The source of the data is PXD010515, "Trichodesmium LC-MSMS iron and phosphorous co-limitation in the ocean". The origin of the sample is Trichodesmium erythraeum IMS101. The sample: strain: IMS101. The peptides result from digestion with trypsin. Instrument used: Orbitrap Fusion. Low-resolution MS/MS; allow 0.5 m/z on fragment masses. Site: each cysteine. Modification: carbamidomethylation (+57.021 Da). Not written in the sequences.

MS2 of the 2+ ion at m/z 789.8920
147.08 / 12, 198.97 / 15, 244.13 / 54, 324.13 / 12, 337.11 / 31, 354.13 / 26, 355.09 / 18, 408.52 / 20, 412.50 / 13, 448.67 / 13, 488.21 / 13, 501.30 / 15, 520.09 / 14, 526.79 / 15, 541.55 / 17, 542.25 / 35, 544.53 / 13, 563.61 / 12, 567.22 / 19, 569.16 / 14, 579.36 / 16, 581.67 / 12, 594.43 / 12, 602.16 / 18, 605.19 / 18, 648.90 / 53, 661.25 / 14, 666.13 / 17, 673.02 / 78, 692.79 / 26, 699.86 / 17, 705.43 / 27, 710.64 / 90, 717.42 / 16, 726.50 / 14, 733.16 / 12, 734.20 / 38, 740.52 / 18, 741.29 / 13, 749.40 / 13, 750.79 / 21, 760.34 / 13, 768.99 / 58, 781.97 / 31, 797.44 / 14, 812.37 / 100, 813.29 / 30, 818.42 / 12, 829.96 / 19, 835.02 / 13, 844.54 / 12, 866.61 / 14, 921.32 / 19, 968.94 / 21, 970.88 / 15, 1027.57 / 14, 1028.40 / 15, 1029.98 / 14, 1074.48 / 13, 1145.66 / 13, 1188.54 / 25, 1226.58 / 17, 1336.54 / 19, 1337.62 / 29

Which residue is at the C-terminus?
The residue is lysine (K).

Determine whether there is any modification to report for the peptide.
No.

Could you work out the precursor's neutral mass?
Taking the proton mass 1.00728 off the m/z and then multiplying by 2 gives 1577.769 Da.

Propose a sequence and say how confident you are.
1. QPQPTNTPNLDEPK, probability 99%

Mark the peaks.
y1 +K (147.08); y2 +P (244.13); y4 +DE (488.21); y7 +PNL (812.37); y9 +NT (1027.57); b3 +QPQ (354.13); b6 +PTN (666.13); y12-17 (1336.54); b3-17 (337.11); b7-18 (749.40); b10-17 (1074.48); b11-18 (1188.54); y7 iso1 (813.29)